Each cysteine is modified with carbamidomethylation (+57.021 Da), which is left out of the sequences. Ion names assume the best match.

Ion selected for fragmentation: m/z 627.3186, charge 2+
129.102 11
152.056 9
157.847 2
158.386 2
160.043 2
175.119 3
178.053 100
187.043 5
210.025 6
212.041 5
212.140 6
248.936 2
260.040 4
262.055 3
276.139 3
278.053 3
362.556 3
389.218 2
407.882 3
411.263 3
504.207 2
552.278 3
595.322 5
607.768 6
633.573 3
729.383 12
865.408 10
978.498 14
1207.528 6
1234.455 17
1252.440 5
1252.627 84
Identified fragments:
175.119	y1 +R
865.408	y7
978.498	y8 +L
276.139	b2 +M(ox)K
389.218	b3 +L
212.140	b2-CH4SO
595.322	parent-CH4SO++
Assignment: M(ox)KLNDSNLFR
Reliability: 90%
Modified residues: oxidation on M1
Calculated monoisotopic mass: 1252.6234 Da
Precursor mass error: -0.6 ppm
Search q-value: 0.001
Organism: Escherichia coli
Neutral mass: 1252.623 Da

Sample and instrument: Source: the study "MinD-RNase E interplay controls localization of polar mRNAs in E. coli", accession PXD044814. Organism of origin: Escherichia coli. Recorded for this sample: strain: chi1488 (minicell-producing); material: minicells (cell poles); extract: anti-GFP pull-down of MS2-GFP-bound RNA, on-bead tryptic digest. Proteins were digested with trypsin. For these measurements the instrument was Q Exactive Plus. These are deconvoluted peaks, so an ion of higher charge, the precursor included, can appear at its 1+ m/z.